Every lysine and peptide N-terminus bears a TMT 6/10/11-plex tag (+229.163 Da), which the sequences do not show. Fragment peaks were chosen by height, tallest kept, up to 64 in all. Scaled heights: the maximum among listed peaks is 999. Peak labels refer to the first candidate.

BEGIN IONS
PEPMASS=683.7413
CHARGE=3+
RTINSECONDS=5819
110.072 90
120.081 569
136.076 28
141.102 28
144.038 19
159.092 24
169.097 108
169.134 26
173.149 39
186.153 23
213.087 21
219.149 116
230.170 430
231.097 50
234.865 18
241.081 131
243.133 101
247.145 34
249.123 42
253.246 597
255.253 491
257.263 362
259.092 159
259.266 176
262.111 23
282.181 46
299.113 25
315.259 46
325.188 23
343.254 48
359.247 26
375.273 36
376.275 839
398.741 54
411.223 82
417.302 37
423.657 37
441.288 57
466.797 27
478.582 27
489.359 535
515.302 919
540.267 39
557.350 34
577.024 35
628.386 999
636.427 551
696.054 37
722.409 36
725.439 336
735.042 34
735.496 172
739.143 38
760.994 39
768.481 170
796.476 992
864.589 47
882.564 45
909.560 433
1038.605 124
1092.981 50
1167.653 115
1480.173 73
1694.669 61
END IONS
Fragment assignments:
628.386: b4
796.476: b6
515.302: b3
376.275: y1
120.081: F immonium
636.427: y3
489.359: y2
909.560: b7
230.170: intact tag
725.439: b5
735.496: y4
768.481: a6
259.092: EE internal
241.081: EE-18 internal
1038.605: b8
219.149: FV-28 internal
1167.653: b9
169.097: PA internal
243.133: IE internal
411.223: PAIE internal
231.097: EE-28 internal
343.254: b1
282.181: IPA internal
315.259: a1
882.564: y5
540.267: PAIEE internal
247.145: FV internal
141.102: PA-28 internal
359.247: y1-17
Best hit: IGDIPAIEEFVFLK
Est. probability: 0.99
Competing matches: none
Calculated monoisotopic mass: 2048.1964 Da | Precursor mass error: +2.8 ppm | Backbone bonds with an ion: 12 of 13

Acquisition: Taxon: Lathyrus oleraceus subsp. oleraceus. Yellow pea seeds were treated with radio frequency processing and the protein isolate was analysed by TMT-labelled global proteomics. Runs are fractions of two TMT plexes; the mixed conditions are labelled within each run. Sample conditions: material: seed protein isolate. Digest: trypsin. Analysis was carried out on Q Exactive.